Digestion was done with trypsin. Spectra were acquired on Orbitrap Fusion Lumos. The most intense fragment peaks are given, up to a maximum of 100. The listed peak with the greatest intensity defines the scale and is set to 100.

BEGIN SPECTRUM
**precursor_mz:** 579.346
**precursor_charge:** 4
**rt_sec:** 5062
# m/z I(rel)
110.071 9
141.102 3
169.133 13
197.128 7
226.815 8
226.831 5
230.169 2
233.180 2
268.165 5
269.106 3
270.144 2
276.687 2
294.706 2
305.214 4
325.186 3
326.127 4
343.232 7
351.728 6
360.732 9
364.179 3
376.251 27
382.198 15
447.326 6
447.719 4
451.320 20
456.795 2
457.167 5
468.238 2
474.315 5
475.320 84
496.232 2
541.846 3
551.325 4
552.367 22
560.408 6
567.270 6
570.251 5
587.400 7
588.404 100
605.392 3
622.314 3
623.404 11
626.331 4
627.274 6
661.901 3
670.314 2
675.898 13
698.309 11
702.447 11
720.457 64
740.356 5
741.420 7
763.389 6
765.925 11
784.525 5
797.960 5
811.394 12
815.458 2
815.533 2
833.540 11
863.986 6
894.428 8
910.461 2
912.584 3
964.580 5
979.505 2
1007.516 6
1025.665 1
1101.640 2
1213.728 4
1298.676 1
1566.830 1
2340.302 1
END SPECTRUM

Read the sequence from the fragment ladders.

The uncharged mass of the precursor at m/z 579.346 (4+) is 2313.355 Da.

Starting from water plus a proton (19.018), the y series reads from the C-terminus:
y1 451.320: +432.302 = K(+304.21)
y2 552.367: +101.047 = T
y3 623.404: +71.037 = A
y4 720.457: +97.053 = P
y5 833.540: +113.083 = L/I
y6 964.580: +131.040 = M
y7 1101.640: +137.060 = H
Last y -> MH+ (whole peptide): 1212.72 = an unresolved gap

The b-ion series, read from the N-terminus, with a start of 1.007 (one proton):
b1 376.251: +375.244 = A with the terminal +304.21
b2 475.320: +99.069 = V
b3 588.404: +113.084 = L/I
b5 784.525: +196.121 = a gap that may be P + V (this step gives no order)
b? 912.584: +128.059 = a gap that may be Q, or A + G (this step gives no order)
b? 1025.665: +113.081 = L/I
b? 1213.728: +188.063 = a gap that may be G + M, or S + T (this step gives no order)

These steps get as far as (+304.21)-AVL[196.121][128.059]L[188.063]HMLPATK(+304.21), leaving the gaps open. Leu and Ile weigh the same, so both are written L.

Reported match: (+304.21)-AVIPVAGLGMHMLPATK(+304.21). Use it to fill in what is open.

196.121: PV, 196.121 by calculation
128.059: AG, 128.059 by calculation
188.063: GM, 188.062 by calculation
Whole peptide: calculated 2313.356 Da, measured 2313.355.

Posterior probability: 0.99
Fragment assignments:
| m/z | ion |
|---|---|
| 588.40 | b3 |
| 475.32 | b2 |
| 720.46 | y4 |
| 376.25 | b1 |
| 552.37 | y2 |
| 451.32 | y1 |
| 169.13 | internal PV-28 |
| 675.90 | b11^2+ |
| 623.40 | y3 |
| 765.93 | y12^2+ |
| 833.54 | y5 |
| 702.45 | y4-18 |
| 110.07 | imm H |
| 360.73 | y4^2+ |
| 741.42 | b12^2+ |
| 197.13 | internal PV |
| 863.99 | y14^2+ |
| 447.33 | a2 |
| 560.41 | a3 |
| 351.73 | y4-18^2+ |
| 784.53 | b5 |
| 457.17 | internal GMHM |
| 797.96 | b13^2+ |
| 268.17 | internal PVA |
| 964.58 | y6 |
| 326.13 | internal GMH |
| 551.33 | y7^2+ |
| 305.21 | cleaved tag |
| 1213.73 | b10 |
| 269.11 | internal MH |
| 605.39 | y3-18 |
| 912.58 | b7 |
| 325.19 | internal PVAG |
| 815.46 | y13^2+ |
| 1101.64 | y7 |
| 270.14 | internal PAT |
| 815.53 | y5-18 |
| 276.69 | y2^2+ |
| 1025.67 | b8 |